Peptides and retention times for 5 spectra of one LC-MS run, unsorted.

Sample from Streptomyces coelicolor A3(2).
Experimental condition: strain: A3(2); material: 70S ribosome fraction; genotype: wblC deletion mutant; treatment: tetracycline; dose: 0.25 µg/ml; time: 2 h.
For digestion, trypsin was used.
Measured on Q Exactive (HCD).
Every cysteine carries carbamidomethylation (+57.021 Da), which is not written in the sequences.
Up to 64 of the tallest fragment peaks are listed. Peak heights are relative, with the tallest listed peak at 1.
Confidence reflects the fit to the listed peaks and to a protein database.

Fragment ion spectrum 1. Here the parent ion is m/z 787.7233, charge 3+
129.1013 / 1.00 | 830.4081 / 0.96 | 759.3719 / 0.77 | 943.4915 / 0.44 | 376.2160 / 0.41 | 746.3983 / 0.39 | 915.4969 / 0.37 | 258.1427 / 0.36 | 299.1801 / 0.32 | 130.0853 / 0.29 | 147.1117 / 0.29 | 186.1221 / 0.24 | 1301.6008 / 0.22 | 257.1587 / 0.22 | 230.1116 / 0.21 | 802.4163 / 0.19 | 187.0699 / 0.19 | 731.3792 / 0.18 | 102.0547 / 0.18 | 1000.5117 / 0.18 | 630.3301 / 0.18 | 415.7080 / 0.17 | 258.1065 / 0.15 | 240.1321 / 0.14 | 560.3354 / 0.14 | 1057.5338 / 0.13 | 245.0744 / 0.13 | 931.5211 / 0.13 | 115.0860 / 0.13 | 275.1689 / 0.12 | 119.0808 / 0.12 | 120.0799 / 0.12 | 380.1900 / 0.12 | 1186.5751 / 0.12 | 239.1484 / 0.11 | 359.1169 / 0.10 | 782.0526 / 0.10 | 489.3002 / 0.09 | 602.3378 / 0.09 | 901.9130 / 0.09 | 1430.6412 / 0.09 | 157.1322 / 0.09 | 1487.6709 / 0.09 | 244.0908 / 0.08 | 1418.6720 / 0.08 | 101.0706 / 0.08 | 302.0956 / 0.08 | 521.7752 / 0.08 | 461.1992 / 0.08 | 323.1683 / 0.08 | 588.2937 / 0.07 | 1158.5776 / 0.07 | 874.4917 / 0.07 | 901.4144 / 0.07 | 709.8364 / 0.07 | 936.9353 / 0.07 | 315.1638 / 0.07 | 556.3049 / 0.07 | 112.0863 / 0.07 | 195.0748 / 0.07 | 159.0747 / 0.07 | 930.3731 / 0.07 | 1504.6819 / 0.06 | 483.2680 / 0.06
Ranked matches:
  AARPSFEAIGGEDEGKGEAITQK | 99%
Marked peaks:
101.07: Imm-Q
102.05: Imm-E
112.09: Imm-R-NH3
115.09: a2
120.08: Imm-F
129.10: y1-H2O
130.09: y1-NH3
147.11: y1
159.07: int. GE-CO
186.12: int. GK
187.07: int. GE
230.11: int. TQ
244.09: int. GGE
245.07: int. ED
257.16: y2-H2O
258.11: int. GEA
258.14: y2-NH3
275.17: y2
299.18: b3
302.10: int. GED
315.16: int. EGK
359.12: int. GGED
376.22: y3
380.19: b7 2+
415.71: b8 2+
461.20: int. PSFE
483.27: b5
489.30: y4
521.78: y10-H2O 2+
560.34: y5
588.29: y11 2+
602.34: a6
630.33: b6
709.84: y14 2+
731.38: a7
746.40: y7
759.37: b7
782.05: precursor-NH3 3+
802.42: a8
830.41: b8
874.49: y8
901.41: b18 2+
901.91: b18 2+ isotope
915.50: a9
931.52: y9
936.94: b19 2+
943.49: b9
1000.51: b10
1057.53: b11
1158.58: a12
1186.58: b12
1301.60: b13
1418.67: y14
1430.64: b14
1487.67: b15
RT (min): 32.4

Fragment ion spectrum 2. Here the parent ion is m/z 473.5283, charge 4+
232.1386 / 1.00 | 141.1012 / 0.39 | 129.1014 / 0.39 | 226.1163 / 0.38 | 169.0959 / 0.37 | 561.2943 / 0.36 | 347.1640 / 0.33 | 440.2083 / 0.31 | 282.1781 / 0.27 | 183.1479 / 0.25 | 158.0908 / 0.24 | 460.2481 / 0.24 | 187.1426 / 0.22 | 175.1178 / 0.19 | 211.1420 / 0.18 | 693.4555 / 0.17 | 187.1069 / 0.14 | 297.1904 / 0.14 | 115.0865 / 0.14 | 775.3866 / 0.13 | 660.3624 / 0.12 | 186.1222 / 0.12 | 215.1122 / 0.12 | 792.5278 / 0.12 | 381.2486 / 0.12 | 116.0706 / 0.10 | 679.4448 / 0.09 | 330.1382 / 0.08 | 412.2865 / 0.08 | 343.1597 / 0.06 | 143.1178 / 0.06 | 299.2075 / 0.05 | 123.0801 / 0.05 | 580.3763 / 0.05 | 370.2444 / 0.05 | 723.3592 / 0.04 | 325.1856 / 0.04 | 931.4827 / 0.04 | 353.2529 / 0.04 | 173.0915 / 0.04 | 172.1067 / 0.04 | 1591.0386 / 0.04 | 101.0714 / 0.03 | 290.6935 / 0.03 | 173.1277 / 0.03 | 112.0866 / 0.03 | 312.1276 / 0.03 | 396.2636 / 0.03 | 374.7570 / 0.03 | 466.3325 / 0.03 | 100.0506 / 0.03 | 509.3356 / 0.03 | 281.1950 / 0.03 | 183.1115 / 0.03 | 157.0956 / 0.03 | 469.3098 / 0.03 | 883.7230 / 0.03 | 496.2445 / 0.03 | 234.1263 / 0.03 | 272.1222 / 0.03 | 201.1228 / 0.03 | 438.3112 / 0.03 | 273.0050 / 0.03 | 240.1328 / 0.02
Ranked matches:
  IGKLPIAVPAGVDVTIDGR | 95%
Marked peaks:
112.09: Imm-R-NH3
129.10: int. GV-CO
141.10: b3-H2O 2+
143.12: a2
157.10: int. GV
158.09: y1-NH3
169.10: int. PA
173.13: int. VT-CO
175.12: y1
183.11: int. VT-H2O
183.15: int. LP-CO
186.12: int. GK
201.12: int. VT
211.14: int. LP
215.11: y2-NH3
226.12: int. PAG
232.14: y2
272.12: int. GVD
281.20: b3-H2O
282.18: b3-NH3
299.21: b3
325.19: int. VPAG
330.14: y3-NH3
343.16: int. AGVD
347.16: y3
381.25: int. PIAV
412.29: b4
440.21: int. PAGVD
460.25: y4
509.34: b5
561.29: y5
660.36: y6
693.46: b7
775.39: y7
792.53: b8
931.48: y9
RT (min): 75.0

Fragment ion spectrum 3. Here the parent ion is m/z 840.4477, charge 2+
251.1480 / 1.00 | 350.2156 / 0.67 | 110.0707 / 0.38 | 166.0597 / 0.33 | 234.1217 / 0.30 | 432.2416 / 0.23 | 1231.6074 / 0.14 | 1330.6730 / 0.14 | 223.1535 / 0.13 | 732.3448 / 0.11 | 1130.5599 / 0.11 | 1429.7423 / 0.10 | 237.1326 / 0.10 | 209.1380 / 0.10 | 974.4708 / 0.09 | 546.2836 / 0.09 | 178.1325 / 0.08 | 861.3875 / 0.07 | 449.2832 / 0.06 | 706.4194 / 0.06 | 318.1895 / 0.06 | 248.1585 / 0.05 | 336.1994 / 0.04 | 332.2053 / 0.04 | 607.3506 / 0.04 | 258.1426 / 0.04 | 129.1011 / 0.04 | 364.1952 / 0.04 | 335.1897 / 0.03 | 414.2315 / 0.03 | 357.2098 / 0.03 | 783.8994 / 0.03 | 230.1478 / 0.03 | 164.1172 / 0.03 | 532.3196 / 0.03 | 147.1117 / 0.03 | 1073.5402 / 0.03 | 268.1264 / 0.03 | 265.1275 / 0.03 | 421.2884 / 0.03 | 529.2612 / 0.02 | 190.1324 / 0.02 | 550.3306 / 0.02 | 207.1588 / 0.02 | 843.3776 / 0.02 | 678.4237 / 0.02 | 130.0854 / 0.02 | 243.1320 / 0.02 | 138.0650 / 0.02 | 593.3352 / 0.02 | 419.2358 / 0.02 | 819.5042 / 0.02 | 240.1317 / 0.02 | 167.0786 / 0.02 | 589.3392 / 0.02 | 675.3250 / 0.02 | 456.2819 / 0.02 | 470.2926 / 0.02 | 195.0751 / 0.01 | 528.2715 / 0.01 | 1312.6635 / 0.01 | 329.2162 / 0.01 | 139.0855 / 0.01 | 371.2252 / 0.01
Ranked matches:
  IHVVTGVIEGENPSTK | 99%
Marked peaks:
110.07: Imm-H
129.10: y1-H2O
130.09: y1-NH3
147.11: y1
209.14: int. HV-CO
223.15: a2
230.15: y2-H2O
237.13: int. HV
240.13: int. VTG-H2O
243.13: int. IE
248.16: y2
251.15: b2
258.14: int. VTG
332.21: b3-H2O
335.19: y3
336.20: int. HVV
350.22: b3
357.21: int. VVTG
371.23: int. TGVI
414.23: y4-H2O
421.29: a4
432.24: y4
449.28: b4
528.27: y5-H2O
529.26: y5-NH3
532.32: b5-H2O
546.28: y5
550.33: b5
589.34: b6-H2O
607.35: b6
675.33: y6
678.42: a7
706.42: b7
732.34: y7
783.90: y15 2+
819.50: b8
843.38: y8-H2O
861.39: y8
974.47: y9
1073.54: y10
1130.56: y11
1231.61: y12
1312.66: y13-H2O
1330.67: y13
1429.74: y14
RT (min): 35.6

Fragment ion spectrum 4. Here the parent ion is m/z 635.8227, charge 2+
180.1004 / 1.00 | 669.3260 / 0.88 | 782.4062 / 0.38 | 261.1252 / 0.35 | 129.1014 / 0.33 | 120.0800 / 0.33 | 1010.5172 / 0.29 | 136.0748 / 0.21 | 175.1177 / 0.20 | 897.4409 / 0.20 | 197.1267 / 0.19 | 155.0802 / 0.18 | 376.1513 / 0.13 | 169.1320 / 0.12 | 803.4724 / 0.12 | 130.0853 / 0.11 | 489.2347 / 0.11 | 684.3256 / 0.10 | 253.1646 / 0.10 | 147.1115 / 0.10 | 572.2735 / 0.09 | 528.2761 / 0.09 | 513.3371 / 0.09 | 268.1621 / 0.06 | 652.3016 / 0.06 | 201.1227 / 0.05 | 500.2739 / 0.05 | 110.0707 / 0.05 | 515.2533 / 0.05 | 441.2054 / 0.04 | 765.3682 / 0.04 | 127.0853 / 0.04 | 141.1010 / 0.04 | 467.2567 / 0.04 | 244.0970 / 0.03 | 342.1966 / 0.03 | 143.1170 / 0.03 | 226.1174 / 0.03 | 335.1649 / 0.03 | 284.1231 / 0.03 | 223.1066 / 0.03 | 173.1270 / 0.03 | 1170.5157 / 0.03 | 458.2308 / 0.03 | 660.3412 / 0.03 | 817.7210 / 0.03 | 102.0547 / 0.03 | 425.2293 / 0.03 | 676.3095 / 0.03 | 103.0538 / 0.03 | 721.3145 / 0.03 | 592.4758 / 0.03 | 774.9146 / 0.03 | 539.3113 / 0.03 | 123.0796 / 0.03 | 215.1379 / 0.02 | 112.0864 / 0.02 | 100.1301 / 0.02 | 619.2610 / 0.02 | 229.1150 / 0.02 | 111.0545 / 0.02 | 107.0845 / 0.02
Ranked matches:
  LM(ox)LDLPGGPGER | 99%
Marked peaks:
102.05: Imm-E
112.09: Imm-R-NH3
175.12: y1
197.13: b2-CH4SO
261.13: b2
268.16: int. LPG
284.12: int. PGE
335.16: y7 2+
342.20: int. LDL
376.15: int. M(ox)LD
441.21: y4-NH3
458.23: y4
489.23: b4
515.25: y5
572.27: y6
652.30: y7-NH3
669.33: y7
782.41: y8
897.44: y9
1010.52: y10
RT (min): 57.2

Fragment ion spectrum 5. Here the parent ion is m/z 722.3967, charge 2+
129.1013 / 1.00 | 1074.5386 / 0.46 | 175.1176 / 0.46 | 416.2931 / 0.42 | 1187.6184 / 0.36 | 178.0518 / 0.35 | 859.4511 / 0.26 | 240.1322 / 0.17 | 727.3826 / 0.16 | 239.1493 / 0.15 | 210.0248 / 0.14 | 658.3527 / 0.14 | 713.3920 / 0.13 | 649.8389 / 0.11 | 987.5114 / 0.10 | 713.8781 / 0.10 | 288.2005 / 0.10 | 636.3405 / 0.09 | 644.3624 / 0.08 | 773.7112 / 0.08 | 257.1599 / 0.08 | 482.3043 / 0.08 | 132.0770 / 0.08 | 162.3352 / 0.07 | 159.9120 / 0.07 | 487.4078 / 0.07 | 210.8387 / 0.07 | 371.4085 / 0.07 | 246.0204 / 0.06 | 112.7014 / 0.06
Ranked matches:
  KQLSQAEQDKLR | 99%
Marked peaks:
175.12: y1
239.15: b2-H2O
240.13: b2-NH3
257.16: b2
288.20: y2
416.29: y3
649.84: y11-NH3 2+
658.35: y11 2+
713.39: precursor-H2O 2+
713.88: precursor-NH3 2+
859.45: y7
987.51: y8
1074.54: y9
1187.62: y10
RT (min): 9.4